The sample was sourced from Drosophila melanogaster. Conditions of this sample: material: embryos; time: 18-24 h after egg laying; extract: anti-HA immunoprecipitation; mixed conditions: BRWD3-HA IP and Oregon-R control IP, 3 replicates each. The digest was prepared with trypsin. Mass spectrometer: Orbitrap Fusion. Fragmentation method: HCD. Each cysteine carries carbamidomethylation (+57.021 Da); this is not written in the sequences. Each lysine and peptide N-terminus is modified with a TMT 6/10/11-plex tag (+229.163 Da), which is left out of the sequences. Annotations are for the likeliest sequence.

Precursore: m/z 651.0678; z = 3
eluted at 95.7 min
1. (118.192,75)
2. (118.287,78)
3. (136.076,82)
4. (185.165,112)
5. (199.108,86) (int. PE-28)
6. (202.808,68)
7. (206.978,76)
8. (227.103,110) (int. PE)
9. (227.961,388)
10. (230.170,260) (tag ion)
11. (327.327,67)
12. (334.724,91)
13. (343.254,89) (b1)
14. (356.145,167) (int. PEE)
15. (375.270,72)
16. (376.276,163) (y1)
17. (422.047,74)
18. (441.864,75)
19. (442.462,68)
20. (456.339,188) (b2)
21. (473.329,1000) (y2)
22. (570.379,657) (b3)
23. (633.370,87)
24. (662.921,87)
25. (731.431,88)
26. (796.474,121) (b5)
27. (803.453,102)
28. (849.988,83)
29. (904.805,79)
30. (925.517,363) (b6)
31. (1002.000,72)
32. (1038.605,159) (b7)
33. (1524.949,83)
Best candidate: LINPEELVLLDPK
Estimated probability: 0.99
Mods: only the fixed ones; Calculated mass: 1950.1807 Da; Precursor mass error: +0.4 ppm; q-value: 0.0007; Source protein: Short stop, isoform H (shot, A1Z9J3); Residues: 4056-4068; Observed mass: 1950.182 Da; Order taken from the database: P4-E5, V8-D11